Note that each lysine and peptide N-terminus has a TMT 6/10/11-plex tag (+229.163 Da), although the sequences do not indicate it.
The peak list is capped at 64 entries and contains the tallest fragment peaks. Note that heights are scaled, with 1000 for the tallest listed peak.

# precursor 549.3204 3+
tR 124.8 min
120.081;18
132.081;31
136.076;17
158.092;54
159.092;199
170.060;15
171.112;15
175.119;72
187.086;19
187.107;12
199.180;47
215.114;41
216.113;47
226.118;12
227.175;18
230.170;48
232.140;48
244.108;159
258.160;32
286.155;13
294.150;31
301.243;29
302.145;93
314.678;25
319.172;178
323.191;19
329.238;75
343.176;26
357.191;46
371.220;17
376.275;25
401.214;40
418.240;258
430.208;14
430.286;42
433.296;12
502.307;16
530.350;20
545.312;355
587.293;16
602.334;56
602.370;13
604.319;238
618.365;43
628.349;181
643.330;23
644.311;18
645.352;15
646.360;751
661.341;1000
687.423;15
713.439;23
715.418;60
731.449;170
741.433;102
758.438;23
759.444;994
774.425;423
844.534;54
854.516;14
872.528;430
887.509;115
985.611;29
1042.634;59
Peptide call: VTDTLLLGWVSGR - very high, 99%
Modifications: only the fixed ones
Calculated monoisotopic mass: 1644.9402 Da
Intensity explained: 94%
Backbone bonds with an ion: 12 of 12
Protein: LD37279p (Dmel\CG8032, Q9VHN8)
Residues: 433-445
Organism: Drosophila melanogaster
Neutral mass: 1644.939 Da
Order taken from the database: none
Fragment annotation:
- y6, 661.341
- b5, 759.444
- b4, 646.360
- b6, 872.528
- y7, 774.425
- b3, 545.312
- y4, 418.240
- y5, 604.319
- W immonium, 159.092
- b4-H2O, 628.349
- y3, 319.172
- a5, 731.449
- internal-GW, 244.108
- y8, 887.509
- b5-H2O, 741.433
- y3-NH3, 302.145
- b1, 329.238
- y1, 175.119
- b8, 1042.634
- y1-NH3, 158.092
- a6, 844.534
- y2, 232.140
- tag ion, 230.170
- internal-LL-CO, 199.180
- internal-GW-CO, 216.113
- internal-LGW, 357.191
- a4, 618.365
- b2, 430.286
- y2-NH3, 215.114
- y4-NH3, 401.214
- internal-WV-CO, 258.160
- y5-NH3^2, 294.150
- b7, 985.611
- a1, 301.243
- internal-GWV, 343.176
- y6-H2O, 643.330
- internal-LL, 227.175
- y6-NH3, 644.311
- y5-NH3, 587.293
- internal-LG, 171.112
- b6-H2O, 854.516
- internal-GWVS, 430.208
- internal-WV, 286.155
- internal-VS, 187.107

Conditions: The sample was obtained from Drosophila melanogaster. Experimental condition: run type: fraction series; strain: w1118; material: thorax (skeletal muscle), male; mixed conditions: age 1 week and 8 weeks; fraction: 12. Digestion was done with trypsin. How were the spectra acquired? On Orbitrap Fusion, using HCD.